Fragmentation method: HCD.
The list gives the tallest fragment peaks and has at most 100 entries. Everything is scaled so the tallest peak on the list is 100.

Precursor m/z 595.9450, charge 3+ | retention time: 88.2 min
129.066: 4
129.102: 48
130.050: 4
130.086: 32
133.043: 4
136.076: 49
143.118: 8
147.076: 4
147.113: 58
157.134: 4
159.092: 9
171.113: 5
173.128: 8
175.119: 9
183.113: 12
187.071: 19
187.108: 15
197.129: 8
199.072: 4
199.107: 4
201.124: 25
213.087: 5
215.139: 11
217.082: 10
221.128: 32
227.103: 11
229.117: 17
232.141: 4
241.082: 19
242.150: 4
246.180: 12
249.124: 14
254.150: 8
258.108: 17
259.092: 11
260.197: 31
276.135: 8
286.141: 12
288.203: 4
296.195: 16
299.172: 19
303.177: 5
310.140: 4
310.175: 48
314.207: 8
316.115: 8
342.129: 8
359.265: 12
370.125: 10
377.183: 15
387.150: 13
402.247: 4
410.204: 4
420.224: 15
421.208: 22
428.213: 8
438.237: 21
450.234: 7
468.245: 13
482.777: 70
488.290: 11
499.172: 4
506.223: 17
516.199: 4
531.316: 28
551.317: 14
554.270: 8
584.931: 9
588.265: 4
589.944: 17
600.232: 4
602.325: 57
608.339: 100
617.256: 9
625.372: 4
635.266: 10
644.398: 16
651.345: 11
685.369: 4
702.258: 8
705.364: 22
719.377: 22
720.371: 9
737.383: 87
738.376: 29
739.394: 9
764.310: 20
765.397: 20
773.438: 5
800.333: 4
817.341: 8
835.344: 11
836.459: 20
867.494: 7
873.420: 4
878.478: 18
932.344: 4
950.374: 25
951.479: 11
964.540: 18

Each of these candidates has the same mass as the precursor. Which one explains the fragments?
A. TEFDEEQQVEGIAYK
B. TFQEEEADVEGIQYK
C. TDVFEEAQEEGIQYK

Candidate B: TFQEEEADVEGIQYK. Count the b and y ions that match: 3 for A, 15 for B and 7 for C.

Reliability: near certain
Peak assignments: y1-H2O = 129.102; y1-NH3 = 130.086; immonium Y = 136.076; internal-GI-CO = 143.118; y2-NH3++ = 147.076; y1 = 147.113; internal-GI = 171.113; internal-AD = 187.071; internal-VE-CO = 201.124; a2 = 221.128; internal-VE = 229.117; internal-EE-H2O = 241.082; internal-IQ = 242.150; b2 = 249.124; internal-QE = 258.108; internal-EE = 259.092; internal-FQ = 276.135; internal-ADV = 286.141; internal-GIQ = 299.172; y2 = 310.175; internal-EAD = 316.115; b3 = 377.183; internal-QEE = 387.150; y3-H2O = 420.224; y3-NH3 = 421.208; internal-EGIQ = 428.213; y3 = 438.237; b4 = 506.223; y4 = 551.317; precursor-H2O+++ = 589.944; y5 = 608.339; b5-H2O = 617.256; b5 = 635.266; y6-H2O = 719.377; y6 = 737.383; b6 = 764.310; b7-H2O = 817.341; b7 = 835.344; y7 = 836.459; b8 = 950.374; y8 = 951.479